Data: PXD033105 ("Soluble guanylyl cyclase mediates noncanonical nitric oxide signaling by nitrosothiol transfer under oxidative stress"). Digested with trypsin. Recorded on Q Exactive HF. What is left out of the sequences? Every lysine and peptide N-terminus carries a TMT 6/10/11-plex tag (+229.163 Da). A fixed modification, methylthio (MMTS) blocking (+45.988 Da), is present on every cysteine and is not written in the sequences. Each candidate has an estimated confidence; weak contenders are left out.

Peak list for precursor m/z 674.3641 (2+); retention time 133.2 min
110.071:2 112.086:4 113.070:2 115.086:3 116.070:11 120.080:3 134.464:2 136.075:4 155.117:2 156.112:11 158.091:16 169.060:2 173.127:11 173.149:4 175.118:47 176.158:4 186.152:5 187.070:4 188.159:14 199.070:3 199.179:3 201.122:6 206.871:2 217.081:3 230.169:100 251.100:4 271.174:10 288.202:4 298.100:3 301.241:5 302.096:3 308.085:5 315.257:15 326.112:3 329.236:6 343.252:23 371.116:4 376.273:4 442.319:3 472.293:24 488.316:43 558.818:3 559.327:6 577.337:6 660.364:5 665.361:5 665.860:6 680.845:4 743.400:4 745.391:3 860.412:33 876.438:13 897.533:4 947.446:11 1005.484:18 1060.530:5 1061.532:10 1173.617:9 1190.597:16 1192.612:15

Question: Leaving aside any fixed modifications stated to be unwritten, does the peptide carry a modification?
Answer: Negative.

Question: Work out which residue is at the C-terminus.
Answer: Arginine (R)

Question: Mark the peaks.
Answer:
mz,ion
175.118,y1
288.202,y2
488.316,y4
660.364,y6
876.438,y8
1005.484,y9
343.252,b1
472.293,b2
559.327,b3
745.391,b5
860.412,b6
947.446,b7
1060.530,b8
1173.617,b9
158.091,y1-NH3
271.174,y2-NH3
315.257,a1
665.361,prec-H2O^2
665.860,prec-NH3^2
169.060,int EG-H2O
173.127,int SL-CO
187.070,int EG
199.070,int ES-H2O
201.122,int SL
217.081,int ES
302.096,int EGD
112.086,immonium R-NH3
230.169,whole tag

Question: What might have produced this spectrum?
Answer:
* LESEGDSLLR	99%

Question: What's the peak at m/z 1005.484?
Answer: You are looking at y9 at m/z 1005.484, which corresponds to the last 9 residues (ESEGDSLLR), charge 1+.

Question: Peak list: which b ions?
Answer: b1, b2, b3, b5, b6, b7, b8 and b9.